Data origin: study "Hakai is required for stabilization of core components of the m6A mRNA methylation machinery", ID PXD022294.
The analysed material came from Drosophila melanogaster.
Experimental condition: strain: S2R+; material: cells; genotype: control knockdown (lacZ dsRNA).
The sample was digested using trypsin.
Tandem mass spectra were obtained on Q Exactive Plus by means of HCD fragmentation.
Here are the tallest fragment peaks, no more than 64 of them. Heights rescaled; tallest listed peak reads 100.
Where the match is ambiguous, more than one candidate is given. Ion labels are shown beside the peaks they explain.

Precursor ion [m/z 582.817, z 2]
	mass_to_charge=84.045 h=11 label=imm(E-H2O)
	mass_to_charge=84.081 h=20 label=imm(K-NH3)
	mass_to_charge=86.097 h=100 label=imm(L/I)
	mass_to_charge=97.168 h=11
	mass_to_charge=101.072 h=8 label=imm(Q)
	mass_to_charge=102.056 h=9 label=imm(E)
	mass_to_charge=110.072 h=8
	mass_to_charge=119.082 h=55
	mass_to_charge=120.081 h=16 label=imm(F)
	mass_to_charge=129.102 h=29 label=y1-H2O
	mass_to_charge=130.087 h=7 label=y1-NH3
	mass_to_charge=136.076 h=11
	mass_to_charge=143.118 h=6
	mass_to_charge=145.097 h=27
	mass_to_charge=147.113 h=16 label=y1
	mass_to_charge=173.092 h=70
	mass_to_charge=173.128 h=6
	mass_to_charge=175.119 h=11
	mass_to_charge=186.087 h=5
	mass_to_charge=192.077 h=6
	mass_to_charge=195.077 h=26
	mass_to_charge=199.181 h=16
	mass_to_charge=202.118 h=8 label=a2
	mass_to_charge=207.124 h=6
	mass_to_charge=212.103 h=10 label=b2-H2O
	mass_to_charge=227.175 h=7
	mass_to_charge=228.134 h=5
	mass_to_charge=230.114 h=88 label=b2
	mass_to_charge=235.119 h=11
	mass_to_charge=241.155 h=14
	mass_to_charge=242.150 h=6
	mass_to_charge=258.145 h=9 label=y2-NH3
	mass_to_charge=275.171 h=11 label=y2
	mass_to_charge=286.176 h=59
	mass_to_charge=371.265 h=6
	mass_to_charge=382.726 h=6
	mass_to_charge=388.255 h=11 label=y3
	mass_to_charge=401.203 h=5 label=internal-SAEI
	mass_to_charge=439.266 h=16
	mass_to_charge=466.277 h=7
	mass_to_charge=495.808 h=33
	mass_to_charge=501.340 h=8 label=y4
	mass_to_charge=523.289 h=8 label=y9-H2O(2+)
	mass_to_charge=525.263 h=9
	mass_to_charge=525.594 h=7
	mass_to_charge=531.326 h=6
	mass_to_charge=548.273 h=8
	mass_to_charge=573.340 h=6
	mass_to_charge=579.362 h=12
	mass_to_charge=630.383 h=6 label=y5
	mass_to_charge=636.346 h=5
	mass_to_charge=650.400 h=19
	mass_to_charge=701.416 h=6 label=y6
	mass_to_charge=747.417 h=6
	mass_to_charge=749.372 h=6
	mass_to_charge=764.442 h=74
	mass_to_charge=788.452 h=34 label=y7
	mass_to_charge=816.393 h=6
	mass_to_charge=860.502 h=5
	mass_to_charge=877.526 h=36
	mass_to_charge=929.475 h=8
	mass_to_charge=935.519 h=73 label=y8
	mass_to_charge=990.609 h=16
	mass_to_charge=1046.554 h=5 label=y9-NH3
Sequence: TQFSAEIIQK (prob. 99%)
Elemental formula: C52H85N13O17; Calculated mass: 1163.6186 Da; Bond coverage: 8 of 9; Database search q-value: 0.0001; Protein: GH16847p (Tbc1d8-9, Q9VP46); Protein positions: 419-428; Protein's organism: Drosophila melanogaster; Order not fixed by the main ion series: T1-Q2
Likely co-fragmented peptide: TALINAIYRK/2 at m/z 581.85, with b2 173.092 | b3 286.176 | y3 466.277 | y4 579.362 | y5 650.400 | y6 764.442 | y7 877.526 | y8 990.609